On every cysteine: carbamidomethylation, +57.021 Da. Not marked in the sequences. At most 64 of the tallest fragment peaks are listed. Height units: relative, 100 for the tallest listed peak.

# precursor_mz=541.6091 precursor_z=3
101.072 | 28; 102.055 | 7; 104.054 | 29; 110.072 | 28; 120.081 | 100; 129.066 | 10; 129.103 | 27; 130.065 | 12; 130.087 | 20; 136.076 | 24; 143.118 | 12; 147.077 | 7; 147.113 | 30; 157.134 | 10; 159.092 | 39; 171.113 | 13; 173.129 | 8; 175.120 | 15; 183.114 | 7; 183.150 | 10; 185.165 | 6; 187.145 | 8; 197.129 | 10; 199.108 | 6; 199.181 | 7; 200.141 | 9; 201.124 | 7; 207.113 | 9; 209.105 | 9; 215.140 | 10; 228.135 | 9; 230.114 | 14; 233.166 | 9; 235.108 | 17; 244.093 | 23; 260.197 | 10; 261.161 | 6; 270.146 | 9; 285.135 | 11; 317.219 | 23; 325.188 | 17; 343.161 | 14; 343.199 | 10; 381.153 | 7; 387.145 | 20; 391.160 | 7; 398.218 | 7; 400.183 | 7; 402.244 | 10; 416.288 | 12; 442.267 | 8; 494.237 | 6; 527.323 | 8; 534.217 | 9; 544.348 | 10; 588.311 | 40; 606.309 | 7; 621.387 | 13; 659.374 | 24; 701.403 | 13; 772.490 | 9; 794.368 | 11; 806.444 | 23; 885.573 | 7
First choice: GAHDIQNWLGEIGGR - probable
Theoretical neutral mass: 1621.7961 Da
Cleavages seen: 7 of 14
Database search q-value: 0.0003
Stretches of unproven order: G1-A2, H3-D4, Q6-W8, G10-E11, I12-G14
Peak labels:
101.072 | 28 (a2); 102.055 | 7 (immonium E); 104.054 | 29 (?); 110.072 | 28 (immonium H); 120.081 | 100 (?); 129.066 | 10 (b2); 129.103 | 27 (?); 130.065 | 12 (?); 130.087 | 20 (?); 136.076 | 24 (?); 143.118 | 12 (?); 147.077 | 7 (?); 147.113 | 30 (?); 157.134 | 10 (?); 159.092 | 39 (immonium W); 171.113 | 13 (?); 173.129 | 8 (?); 175.120 | 15 (y1); 183.114 | 7 (?); 183.150 | 10 (?); 185.165 | 6 (?); 187.145 | 8 (?); 197.129 | 10 (?); 199.108 | 6 (?); 199.181 | 7 (?); 200.141 | 9 (?); 201.124 | 7 (?); 207.113 | 9 (?); 209.105 | 9 (?); 215.140 | 10 (?); 228.135 | 9 (int(IGG)); 230.114 | 14 (?); 233.166 | 9 (?); 235.108 | 17 (?); 244.093 | 23 (?); 260.197 | 10 (?); 261.161 | 6 (?); 270.146 | 9 (?); 285.135 | 11 (?); 317.219 | 23 (?); 325.188 | 17 (?); 343.161 | 14 (?); 343.199 | 10 (?); 381.153 | 7 (b4); 387.145 | 20 (?); 391.160 | 7 (?); 398.218 | 7 (?); 400.183 | 7 (?); 402.244 | 10 (y4); 416.288 | 12 (?); 442.267 | 8 (?); 494.237 | 6 (b5); 527.323 | 8 (?); 534.217 | 9 (?); 544.348 | 10 (?); 588.311 | 40 (y6); 606.309 | 7 (?); 621.387 | 13 (?); 659.374 | 24 (?); 701.403 | 13 (y7); 772.490 | 9 (?); 794.368 | 11 (?); 806.444 | 23 (?); 885.573 | 7 (?)
Further peaks fit a co-eluting peptide: ITQVDQMFDQVGIK, 3+, precursor 541.28. Ions: 147.113 = y1, 215.140 = b2, 260.197 = y2, 317.219 = y3, 343.199 = b3, 416.288 = y4, 442.267 = b4, 544.348 = y5, 659.374 = y6, 806.444 = y7

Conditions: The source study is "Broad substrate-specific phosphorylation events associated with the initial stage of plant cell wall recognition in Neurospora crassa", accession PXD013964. The biological material was derived from Neurospora crassa. Recorded for this sample: strain: FGSC 2489; genotype: wild type; medium: Vogel's salts, pre-grown on 2% sucrose; treatment: cellobiose; dose: 0.5%; time: 2 minute. Proteolysis: trypsin. Tandem mass spectra were obtained on Q Exactive.